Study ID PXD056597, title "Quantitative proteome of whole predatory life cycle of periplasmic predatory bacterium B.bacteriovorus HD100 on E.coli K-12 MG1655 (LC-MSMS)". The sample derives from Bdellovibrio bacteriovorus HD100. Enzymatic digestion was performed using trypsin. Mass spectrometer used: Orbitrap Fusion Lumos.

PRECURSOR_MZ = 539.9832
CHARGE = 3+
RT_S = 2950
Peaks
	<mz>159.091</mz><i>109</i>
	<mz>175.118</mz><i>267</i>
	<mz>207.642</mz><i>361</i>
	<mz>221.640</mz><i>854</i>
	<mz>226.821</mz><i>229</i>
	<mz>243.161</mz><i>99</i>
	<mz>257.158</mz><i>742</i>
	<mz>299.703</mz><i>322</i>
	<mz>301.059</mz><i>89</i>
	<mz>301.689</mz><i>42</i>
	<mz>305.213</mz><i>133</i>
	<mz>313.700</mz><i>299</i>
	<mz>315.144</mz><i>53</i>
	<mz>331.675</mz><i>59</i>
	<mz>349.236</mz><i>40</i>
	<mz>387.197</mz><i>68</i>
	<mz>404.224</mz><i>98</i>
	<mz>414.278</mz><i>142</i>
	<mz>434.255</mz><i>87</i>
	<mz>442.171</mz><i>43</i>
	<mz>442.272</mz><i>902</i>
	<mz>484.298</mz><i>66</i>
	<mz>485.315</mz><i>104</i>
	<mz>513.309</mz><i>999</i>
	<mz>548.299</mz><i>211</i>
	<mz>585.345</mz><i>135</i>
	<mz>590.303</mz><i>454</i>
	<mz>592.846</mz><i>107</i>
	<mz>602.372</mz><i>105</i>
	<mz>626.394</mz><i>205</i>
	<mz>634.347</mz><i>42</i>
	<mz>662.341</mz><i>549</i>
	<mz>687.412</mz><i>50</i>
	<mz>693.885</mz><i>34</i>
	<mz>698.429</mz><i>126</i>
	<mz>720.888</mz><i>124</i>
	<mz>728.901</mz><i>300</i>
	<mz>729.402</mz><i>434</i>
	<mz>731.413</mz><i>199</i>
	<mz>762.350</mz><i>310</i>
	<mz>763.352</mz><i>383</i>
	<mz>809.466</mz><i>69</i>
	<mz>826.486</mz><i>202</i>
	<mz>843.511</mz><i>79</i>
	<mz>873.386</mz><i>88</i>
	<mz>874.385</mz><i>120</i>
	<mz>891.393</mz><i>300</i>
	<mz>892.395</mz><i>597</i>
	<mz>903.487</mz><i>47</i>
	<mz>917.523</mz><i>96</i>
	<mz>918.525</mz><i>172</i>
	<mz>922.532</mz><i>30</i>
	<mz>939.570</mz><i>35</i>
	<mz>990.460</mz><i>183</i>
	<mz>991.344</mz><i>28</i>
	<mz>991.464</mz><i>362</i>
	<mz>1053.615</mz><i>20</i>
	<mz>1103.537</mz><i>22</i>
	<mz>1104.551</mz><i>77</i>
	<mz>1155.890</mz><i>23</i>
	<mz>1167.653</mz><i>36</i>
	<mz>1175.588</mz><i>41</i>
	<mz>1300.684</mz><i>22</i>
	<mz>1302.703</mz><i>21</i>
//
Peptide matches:
1. [+304.2071]-ENNIQLTGLRR, 99%
Modifications: a TMTpro tag on the N-terminus
Share of listed intensity explained: 19%
Protein: AMP-ligase (Bd3151, Q6MIK4)
Position in protein: 527-537
Taxon: Bdellovibrio bacteriovorus
Neutral mass: 1616.928 Da
Residues whose order the peaks leave open: T7-R10
Assigned peaks:
m/z 662.341: b3
m/z 175.118: y1
m/z 548.299: b2
m/z 826.486: y7-17
m/z 585.345: y5-17
m/z 305.213: tag ion
m/z 698.429: y6-17
m/z 592.846: y10(2+)
m/z 602.372: y5
m/z 434.255: b1
m/z 843.511: y7
m/z 809.466: precursor(2+)
m/z 484.298: y4-17
m/z 903.487: b5
m/z 634.347: a3
m/z 301.689: y5(2+)
m/z 1167.653: y10-17
m/z 939.570: y8-17
m/z 1053.615: y9-17
Likely co-fragmented peptide: [+304.2071]-HALVEGDWQTR (3+, m/z 539.29): y3 404.224, b2 513.309, y4 590.303, b3 626.394, y6 762.350, y7 891.393, y8 990.460